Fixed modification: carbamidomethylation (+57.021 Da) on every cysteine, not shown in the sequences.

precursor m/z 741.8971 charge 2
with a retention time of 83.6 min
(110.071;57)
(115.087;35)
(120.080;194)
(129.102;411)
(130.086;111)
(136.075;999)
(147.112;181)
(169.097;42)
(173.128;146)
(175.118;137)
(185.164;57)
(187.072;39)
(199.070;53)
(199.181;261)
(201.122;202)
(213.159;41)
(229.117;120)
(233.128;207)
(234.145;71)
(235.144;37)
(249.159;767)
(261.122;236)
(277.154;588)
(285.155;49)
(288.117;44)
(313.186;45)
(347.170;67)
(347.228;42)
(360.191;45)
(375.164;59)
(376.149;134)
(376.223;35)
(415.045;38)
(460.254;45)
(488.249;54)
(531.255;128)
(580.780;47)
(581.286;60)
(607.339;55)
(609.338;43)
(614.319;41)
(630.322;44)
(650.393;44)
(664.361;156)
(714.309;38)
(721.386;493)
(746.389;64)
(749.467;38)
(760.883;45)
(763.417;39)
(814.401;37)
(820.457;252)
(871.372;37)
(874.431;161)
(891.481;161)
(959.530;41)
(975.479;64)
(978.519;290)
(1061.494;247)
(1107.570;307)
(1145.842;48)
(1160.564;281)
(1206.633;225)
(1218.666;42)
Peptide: YLVESAVGGPYISK - near certain
PTMs: none | Chemical formula: C69H107N15O21 | Theoretical neutral mass: 1481.7766 Da | Precursor mass error: +2.1 ppm | Matched intensity: 69% | Bonds covered: 11 of 13 | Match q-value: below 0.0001
Fragment ions: [(129.102, "y1-H2O"), (130.086, "y1-NH3"), (136.075, "immonium Y"), (147.112, "y1"), (173.128, "internal-IS-CO"), (185.164, "internal-LV-CO"), (201.122, "internal-IS"), (213.159, "internal-LV"), (229.117, "internal-VE"), (233.128, "internal-PY-CO"), (234.145, "y2"), (249.159, "a2"), (261.122, "internal-PY"), (277.154, "b2"), (285.155, "internal-AVGG"), (288.117, "internal-ESA"), (347.228, "y3"), (375.164, "internal-GGPY"), (376.223, "b3"), (607.339, "y5"), (664.361, "y6"), (721.386, "y7"), (820.457, "y8"), (891.481, "y9"), (978.519, "y10"), (1107.570, "y11"), (1206.633, "y12")]

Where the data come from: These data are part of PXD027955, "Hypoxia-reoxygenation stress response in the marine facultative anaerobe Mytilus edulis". This sample is of Mytilus edulis origin. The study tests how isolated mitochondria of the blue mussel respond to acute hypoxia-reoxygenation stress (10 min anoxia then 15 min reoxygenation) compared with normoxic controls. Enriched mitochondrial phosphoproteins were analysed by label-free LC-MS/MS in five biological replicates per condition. Recorded for this sample: material: digestive gland mitochondria; extract: phosphoprotein enrichment; treatment: hypoxia-reoxygenation (10 min anoxia, 15 min reoxygenation). The proteins had been digested by trypsin. What were the spectra measured on? Q Exactive.